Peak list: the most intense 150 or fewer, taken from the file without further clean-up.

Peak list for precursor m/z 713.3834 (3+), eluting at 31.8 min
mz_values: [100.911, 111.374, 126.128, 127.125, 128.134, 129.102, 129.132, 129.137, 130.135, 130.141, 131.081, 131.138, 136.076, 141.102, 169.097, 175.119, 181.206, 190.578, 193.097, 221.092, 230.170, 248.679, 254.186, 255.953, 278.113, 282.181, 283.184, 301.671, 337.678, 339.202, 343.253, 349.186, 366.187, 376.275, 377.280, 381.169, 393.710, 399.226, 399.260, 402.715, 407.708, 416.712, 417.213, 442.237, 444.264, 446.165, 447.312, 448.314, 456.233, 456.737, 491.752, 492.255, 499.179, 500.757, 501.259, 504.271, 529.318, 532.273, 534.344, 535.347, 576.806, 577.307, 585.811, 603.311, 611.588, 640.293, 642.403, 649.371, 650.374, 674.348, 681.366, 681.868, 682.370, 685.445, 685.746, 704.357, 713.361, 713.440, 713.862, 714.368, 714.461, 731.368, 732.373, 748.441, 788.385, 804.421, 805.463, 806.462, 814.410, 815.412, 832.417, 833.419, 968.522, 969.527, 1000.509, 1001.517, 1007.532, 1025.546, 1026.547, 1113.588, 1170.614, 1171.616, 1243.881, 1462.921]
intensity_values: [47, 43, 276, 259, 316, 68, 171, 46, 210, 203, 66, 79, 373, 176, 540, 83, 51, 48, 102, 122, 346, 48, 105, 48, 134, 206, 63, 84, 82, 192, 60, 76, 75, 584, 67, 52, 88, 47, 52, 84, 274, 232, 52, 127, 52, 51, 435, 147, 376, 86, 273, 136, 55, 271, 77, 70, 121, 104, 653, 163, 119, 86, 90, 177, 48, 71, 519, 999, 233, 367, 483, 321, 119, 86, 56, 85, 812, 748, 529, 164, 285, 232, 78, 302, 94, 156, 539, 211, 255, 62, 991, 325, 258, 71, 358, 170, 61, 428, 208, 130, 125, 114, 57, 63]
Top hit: [TMT6plex]-AAC[Carbamidomethyl]AAGTPAIGYGVDSAK[TMT6plex] (prob. 0.99)
Chemical formula: C87[13C]8H154N22[15N]2O29S
Calculated mass: 2137.1243 Da
Mass error: +1.9 ppm
Bond coverage: 14 of 17
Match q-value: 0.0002
Observed mass: 2137.128 Da
Stretches of unproven order: A1-C3, P8-A9
Annotation: 649.371 y4 | 832.417 b7 | 534.344 y3 | 376.275 y1 | 169.097 internal PA | 805.463 y6 | 447.312 y2 | 1025.546 y8 | 136.076 immonium Y | 674.348 b5 | 1000.509 b9 | 230.170 intact tag | 833.419 b7 13C | 128.134 tag reporter | 748.441 y5 | 126.128 tag reporter | 127.125 tag reporter | 968.522 y7 | 814.410 b7-H2O | 650.374 y4 13C | 731.368 b6 | 806.462 y6 13C | 130.135 tag reporter | 1026.547 y8 13C | 282.181 internal PAI | 130.141 tag reporter | 339.202 internal PAIG | 603.311 b4 | 141.102 internal PA-CO | 129.132 tag reporter | 1001.517 b9 13C | 535.347 y3 13C | 804.421 a7 | 448.314 y2 13C | 278.113 internal GYG | 1113.588 b10 | 1170.614 b11 | 221.092 internal GY | 1171.616 b11 13C | 532.273 b3 | 193.097 internal GY-CO | 131.138 tag reporter | 732.373 b6 13C | 969.527 y7 13C | 377.280 y1 13C | 283.184 internal PAI 13C | 815.412 b7-H2O 13C | 1007.532 y8-H2O | 129.137 tag reporter

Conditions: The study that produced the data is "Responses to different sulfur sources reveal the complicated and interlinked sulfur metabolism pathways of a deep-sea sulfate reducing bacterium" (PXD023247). The sample is from Oceanidesulfovibrio marinus. Experimental condition: run type: fraction series; strain: CS1; material: cells. Cleaved with trypsin. The spectra come from Q Exactive Plus, and fragmentation was by HCD.